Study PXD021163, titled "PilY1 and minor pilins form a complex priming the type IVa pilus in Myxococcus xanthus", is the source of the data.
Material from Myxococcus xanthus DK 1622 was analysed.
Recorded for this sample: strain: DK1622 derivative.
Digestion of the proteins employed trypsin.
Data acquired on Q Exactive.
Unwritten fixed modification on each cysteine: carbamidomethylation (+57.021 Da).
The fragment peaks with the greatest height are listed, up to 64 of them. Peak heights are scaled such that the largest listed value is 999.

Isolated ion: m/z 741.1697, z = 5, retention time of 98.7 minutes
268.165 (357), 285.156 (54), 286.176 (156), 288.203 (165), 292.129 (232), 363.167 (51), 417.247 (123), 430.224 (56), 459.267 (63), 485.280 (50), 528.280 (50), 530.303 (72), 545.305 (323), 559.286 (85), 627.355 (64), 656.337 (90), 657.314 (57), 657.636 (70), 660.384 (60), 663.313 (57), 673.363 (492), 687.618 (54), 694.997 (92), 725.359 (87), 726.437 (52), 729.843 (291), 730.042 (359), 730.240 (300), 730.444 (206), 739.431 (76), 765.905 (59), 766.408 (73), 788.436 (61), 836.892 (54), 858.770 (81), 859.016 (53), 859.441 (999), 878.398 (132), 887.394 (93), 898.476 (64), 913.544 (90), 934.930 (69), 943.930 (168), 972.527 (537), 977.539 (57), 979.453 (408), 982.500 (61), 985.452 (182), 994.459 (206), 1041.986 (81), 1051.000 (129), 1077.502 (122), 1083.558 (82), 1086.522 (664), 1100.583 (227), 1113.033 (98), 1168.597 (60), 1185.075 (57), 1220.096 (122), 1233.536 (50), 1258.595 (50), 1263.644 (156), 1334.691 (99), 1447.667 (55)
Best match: TLAMDAVQQAHSGHPGAPMSLAPVAYQLWQQELR (prob. 90%)
PTMs: none
Share of listed intensity explained: 61%
From protein: Transketolase (tkt, Q1CVV7)
Protein's organism: Myxococcus xanthus
Fragment ions:
mz,ion
268.165,b(3)-H2O
286.176,b(3)
288.203,y(2)
292.129,internal YQ
363.167,internal AYQ
417.247,y(3)
430.224,y(6) 2+
528.280,y(4)-NH3
545.305,y(4)
559.286,internal PVAYQ
656.337,y(5)-NH3
663.313,b(20) 3+
673.363,y(5)
765.905,y(12) 2+
766.408,y(12) 2+ iso1
836.892,b(17) 2+
859.441,y(6)
972.527,y(7)
985.452,b(20)-H2O 2+
994.459,b(20) 2+
1041.986,b(21)-H2O 2+
1051.000,b(21) 2+
1083.558,y(8)-NH3
1086.522,b(22) 2+
1100.583,y(8)
1220.096,b(25) 2+
1263.644,y(9)
1334.691,y(10)
1447.667,b(14)